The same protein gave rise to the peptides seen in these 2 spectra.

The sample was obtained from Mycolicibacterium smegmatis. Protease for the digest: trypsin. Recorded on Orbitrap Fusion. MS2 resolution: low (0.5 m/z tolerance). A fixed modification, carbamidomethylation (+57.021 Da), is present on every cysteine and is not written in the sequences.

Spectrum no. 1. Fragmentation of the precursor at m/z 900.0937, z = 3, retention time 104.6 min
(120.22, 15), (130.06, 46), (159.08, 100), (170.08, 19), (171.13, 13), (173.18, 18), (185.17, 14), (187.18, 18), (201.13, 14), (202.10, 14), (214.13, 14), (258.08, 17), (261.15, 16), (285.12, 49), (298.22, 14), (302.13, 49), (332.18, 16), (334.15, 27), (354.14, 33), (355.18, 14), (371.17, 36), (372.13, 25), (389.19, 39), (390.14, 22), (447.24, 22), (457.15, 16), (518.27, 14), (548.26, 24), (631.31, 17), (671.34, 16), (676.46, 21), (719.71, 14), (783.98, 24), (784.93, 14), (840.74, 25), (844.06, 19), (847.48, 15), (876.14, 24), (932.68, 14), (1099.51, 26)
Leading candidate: WDSLGEFLALGASLEDM[+15.9949]GNKTGNEK, probability 0.99
Peak labels:
- y4, 447.24
- y5, 548.26
- y8, 847.48
- y13++, 719.71
- y15++, 783.98
- y16++, 840.74
- y17++, 876.14
- y18++, 932.68
- y21++, 1099.51
- b2, 302.13
- b3, 389.19
- b12++, 631.31
- y1-NH3, 130.06
- y2-H2O, 258.08
- b3-H2O, 371.17
- b16-H2O++, 844.06
- y6 or y12++, 676.46
- Imm-F, 120.22
- Imm-W, 159.08

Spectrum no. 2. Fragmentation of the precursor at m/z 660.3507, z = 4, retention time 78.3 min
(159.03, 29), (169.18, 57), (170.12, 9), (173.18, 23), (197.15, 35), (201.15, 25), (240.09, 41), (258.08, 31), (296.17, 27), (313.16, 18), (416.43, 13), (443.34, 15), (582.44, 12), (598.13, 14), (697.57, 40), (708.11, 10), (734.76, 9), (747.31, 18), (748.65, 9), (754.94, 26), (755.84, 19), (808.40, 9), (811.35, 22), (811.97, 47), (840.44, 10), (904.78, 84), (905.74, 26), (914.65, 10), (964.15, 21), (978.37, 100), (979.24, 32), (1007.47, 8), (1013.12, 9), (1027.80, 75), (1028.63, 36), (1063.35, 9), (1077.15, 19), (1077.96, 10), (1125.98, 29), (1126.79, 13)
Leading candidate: LSGMPVVFWLDTERPHEVELRK, probability 0.99
Peak labels:
- y3, 416.43
- y8, 1007.47
- y9++, 582.44
- y11++, 697.57
- y12++, 754.94
- y13++, 811.35
- y14++, 904.78
- y15++, 978.37
- y16++, 1027.80
- y17++, 1077.15
- y18++, 1125.98
- b2, 201.15
- b3, 258.08
- b3-H2O, 240.09
- a2, 173.18
- Imm-W, 159.03

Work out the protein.
Isocitrate dehydrogenase [NADP] (MSMEG_1654, A0QSZ3).

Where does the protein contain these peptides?
LSGMPVVFWLDTERPHEVELRK (482-503), WDSLGEFLALGASLEDMGNKTGNEK (604-628).

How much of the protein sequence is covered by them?
Together they cover 47 out of 743 residues (6%).